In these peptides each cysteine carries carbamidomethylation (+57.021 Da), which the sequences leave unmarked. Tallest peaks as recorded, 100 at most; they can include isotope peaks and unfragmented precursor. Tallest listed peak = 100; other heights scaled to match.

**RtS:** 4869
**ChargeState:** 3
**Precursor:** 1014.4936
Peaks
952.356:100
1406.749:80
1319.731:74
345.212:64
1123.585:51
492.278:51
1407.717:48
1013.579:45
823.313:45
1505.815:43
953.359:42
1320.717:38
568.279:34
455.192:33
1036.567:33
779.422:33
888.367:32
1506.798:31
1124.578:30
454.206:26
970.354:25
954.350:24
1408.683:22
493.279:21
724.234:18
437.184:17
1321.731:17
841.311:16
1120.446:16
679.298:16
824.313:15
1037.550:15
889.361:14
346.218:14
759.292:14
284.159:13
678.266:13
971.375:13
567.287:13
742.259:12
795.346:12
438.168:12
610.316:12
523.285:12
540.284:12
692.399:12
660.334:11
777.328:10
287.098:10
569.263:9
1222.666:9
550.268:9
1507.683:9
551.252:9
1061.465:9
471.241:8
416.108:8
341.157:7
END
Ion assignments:
mz,ion
345.212,y(3) +PTK
492.278,y(4) +F
692.399,y(6) +SI
779.422,y(7) +S
1036.567,y(10) +GTV
1123.585,y(11) +S
1222.666,y(12) +V
1319.731,y(13) +P
1406.749,y(14) +S
1505.815,y(15) +V
742.259,b(7)
841.311,b(8) +V
970.354,b(9) +E
724.234,b(7)-H2O
823.313,b(8)-H2O
952.356,b(9)-H2O
1120.446,b(11)-H2O
284.159,int. VSP
454.206,int. PANGN
567.287,int. PANGNI
346.218,y(3) 13C
493.279,y(4) 13C
824.313,b(8)-H2O 13C
953.359,b(9)-H2O 13C
Top candidate: M[+15.9949]M[+15.9949]GDGFAVEPANGNIVSPVSGTVSSIFPTK - 90%
Modifications: oxidation on M1 and oxidation on M2 | Chemical formula: C132H209N33O45S2 | Monoisotopic mass: 3040.4522 Da | Mass error: +2.2 ppm | Bonds covered: 13 of 29 | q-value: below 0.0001 | Organism: Streptococcus pneumoniae

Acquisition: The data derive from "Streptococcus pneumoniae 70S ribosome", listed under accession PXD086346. Source organism: Streptococcus pneumoniae TIGR4. Sample conditions: strain: TIGR4; material: purified 70S ribosome; genotype: wild type; extract: in-gel trypsin digest, three gel slices. Enzyme: trypsin. The instrument was Q Exactive HF.